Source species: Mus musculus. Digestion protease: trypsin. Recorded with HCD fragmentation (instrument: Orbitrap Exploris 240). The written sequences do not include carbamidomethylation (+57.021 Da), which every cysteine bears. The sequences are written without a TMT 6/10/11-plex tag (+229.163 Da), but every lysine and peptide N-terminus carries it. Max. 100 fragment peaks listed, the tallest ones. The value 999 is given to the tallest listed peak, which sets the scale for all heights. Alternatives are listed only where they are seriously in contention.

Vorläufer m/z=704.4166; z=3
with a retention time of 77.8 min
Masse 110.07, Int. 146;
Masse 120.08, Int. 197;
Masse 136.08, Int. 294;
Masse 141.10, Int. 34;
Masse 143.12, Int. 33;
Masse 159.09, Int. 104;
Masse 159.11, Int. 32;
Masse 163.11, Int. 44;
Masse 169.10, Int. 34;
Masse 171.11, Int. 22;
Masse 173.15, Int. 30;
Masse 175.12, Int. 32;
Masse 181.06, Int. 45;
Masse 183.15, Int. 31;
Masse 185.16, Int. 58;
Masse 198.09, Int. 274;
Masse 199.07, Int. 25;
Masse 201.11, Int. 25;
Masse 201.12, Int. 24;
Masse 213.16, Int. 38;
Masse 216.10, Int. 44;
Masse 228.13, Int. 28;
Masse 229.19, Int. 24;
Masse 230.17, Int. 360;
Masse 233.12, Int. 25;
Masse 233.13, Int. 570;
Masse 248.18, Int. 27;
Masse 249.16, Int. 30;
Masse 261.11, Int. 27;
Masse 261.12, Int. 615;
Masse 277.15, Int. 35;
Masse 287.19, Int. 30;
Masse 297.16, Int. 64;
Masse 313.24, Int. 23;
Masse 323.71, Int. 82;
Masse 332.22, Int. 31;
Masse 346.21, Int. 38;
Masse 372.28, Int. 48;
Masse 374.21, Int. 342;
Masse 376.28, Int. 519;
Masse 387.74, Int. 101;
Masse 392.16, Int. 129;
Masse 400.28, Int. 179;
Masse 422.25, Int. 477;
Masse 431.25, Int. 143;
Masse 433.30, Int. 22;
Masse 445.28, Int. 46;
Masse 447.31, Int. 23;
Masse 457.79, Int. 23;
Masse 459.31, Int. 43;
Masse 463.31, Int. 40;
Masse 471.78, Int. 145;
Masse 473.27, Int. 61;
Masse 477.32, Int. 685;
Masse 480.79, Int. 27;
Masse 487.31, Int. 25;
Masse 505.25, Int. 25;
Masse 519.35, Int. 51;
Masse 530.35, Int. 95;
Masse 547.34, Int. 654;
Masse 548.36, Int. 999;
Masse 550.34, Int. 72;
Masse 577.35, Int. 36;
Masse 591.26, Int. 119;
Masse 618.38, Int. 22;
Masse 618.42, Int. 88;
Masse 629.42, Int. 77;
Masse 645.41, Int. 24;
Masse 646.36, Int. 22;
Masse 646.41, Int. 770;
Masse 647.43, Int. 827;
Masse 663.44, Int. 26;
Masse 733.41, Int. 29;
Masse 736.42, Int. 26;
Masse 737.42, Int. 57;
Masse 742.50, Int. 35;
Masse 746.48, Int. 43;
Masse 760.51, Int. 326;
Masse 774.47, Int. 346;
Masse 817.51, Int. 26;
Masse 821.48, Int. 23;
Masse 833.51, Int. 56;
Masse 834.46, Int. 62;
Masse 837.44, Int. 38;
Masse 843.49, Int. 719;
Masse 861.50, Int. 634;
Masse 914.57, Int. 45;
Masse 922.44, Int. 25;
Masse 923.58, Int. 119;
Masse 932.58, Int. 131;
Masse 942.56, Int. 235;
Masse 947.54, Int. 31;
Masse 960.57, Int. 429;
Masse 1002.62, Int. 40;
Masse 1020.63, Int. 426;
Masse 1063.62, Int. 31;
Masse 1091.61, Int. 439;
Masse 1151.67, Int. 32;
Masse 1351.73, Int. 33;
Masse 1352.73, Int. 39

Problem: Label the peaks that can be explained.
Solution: y1 +K (376.28), y2 +T (477.32), y3 +A (548.36), y4 +V (647.43), y5 +L (760.51), y6 +Y (923.58), y7 +P (1020.63), y8 +M (1151.67), b1 +G (287.19), b2 +I (400.28), b3 +F (547.34), b4 +V (646.41), b5 +Q (774.47), b6 +S (861.50), b7 +V (960.57), b8 +M (1091.61), b10 +PY (1351.73), y2-H2O (459.31), y3-H2O (530.35), y4-H2O (629.42), y5-H2O (742.50), y7-H2O (1002.62), b6-H2O (843.49), b7-H2O (942.56), a2 (372.28), a3 (519.35), a4 (618.42), a5 (746.48), a6 (833.51), a7 (932.58), a8 (1063.62), VA-CO internal (143.12), VA internal (171.11), LV-CO internal (185.16), QS-H2O internal (198.09), LV internal (213.16), QS internal (216.10), VQ internal (228.13), PY-CO internal (233.13), YL-CO internal (249.16), PY internal (261.12), YL internal (277.15), PYL internal (374.21), MPY internal (392.16), PYLV internal (473.27), MPYL internal (505.25), imm(F) (120.08), imm(Y) (136.08), intact tag (230.17), b10 M+1 (1352.73)

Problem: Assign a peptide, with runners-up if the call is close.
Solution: GIFVQSVMPYLVATK - secure

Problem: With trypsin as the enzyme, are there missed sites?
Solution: No, none.

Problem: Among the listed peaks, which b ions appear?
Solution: b1, b2, b3, b4, b5, b6, b7, b8 and b10.

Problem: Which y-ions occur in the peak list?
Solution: y1, y2, y3, y4, y5, y6, y7 and y8.